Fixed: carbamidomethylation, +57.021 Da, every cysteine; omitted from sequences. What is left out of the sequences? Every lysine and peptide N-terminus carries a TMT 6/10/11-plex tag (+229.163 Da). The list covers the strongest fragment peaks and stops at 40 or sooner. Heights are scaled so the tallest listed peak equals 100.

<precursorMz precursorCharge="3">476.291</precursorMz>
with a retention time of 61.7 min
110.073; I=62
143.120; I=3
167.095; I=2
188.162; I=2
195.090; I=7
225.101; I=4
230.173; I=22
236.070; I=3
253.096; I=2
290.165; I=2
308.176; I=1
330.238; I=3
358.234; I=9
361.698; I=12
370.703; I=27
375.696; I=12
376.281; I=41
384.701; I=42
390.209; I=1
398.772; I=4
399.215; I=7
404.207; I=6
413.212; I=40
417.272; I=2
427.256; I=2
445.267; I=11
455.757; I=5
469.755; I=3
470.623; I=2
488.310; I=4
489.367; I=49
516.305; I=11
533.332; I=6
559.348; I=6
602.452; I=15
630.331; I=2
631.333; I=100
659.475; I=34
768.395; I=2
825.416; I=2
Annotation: 110.073 is imm H; 167.095 is internal-HG-CO; 195.090 is internal-HG; 225.101 is internal-DH-CO; 230.173 is cleaved tag; 253.096 is internal-DH; 308.176 is internal-HGL; 330.238 is y4++; 358.234 is b1; 375.696 is b5-H2O++; 376.281 is y1; 384.701 is b5++; 398.772 is y5++; 404.207 is b6-H2O++; 413.212 is b6++; 417.272 is a2; 427.256 is b2-H2O; 445.267 is b2; 469.755 is b7++; 488.310 is a3; 489.367 is y2; 516.305 is b3; 602.452 is y3; 631.333 is b4; 659.475 is y4; 768.395 is b5; 825.416 is b6
Peptide: QSADHGLLK - 99%
Calculated monoisotopic mass: 1425.8346 Da
Bonds covered: 8 of 8
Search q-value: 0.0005
From protein: Methyl-accepting chemotaxis sensory transducer (Dhaf_3136, B8G098)
Location: 454-462
Protein's organism: Desulfitobacterium hafniense
Neutral mass: 1425.851 Da
Order not shown by the fragments: none

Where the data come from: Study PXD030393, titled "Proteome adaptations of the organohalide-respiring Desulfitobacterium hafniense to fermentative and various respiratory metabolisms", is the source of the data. Sample species: Desulfitobacterium hafniense DCB-2. Sample details: strain: DCB-2; material: cells; extract: OFF-Gel peptide fraction; fraction: 09. The sample was digested using trypsin. How were the spectra acquired? On Orbitrap Fusion Lumos, using HCD.